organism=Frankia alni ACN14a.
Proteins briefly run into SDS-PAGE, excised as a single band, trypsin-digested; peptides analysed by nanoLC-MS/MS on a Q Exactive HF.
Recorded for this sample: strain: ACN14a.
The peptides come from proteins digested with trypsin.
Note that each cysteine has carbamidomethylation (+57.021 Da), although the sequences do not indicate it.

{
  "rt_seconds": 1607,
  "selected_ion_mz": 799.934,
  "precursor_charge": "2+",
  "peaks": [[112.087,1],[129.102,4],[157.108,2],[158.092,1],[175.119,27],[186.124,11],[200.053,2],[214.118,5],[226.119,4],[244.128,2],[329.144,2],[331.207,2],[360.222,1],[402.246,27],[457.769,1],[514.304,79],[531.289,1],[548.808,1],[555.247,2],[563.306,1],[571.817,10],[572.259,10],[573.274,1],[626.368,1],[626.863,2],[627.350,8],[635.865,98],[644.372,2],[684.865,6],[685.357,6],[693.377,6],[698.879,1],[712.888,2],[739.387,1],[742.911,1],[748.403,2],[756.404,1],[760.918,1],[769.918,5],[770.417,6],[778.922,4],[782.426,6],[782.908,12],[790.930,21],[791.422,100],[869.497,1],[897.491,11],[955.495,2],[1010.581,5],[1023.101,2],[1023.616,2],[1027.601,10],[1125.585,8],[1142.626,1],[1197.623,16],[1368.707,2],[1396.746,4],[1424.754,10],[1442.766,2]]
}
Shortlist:
1. NVDKDLGGRIEAGVR	99%
Modified residues: none
Chemical formula: C66H115N23O23
Matched intensity: 85%
Bonds covered: 11 of 14
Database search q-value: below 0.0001
Protein match: Catalase (katA, Q0RKZ4)
Residues: 474-488
Neutral mass: 1597.853 Da
Stretches of unproven order: G7-R9, G13-V14
Peak labels:
112.087	R-NH3 immonium
157.108	y1-H2O+
158.092	y1-NH3+
175.119	y1+
186.124	a2+
214.118	b2+
244.128	internal DK
329.144	b3+
331.207	y3+
402.246	y4+
514.304	y10++
531.289	y5+
555.247	b5-NH3+
563.306	y11-NH3++
571.817	y11++
626.368	y6-H2O+
626.863	y12-H2O++
627.350	y6-NH3+
635.865	y12++
644.372	y6+
684.865	y13-NH3++
685.357	b6+
693.377	y13++
742.911	y14++
790.930	parent-H2O++
791.422	parent-NH3++
897.491	y9-NH3+
955.495	b9+
1010.581	y10-NH3+
1027.601	y10+
1142.626	y11+
1197.623	b11+
1396.746	a14+
1424.754	b14+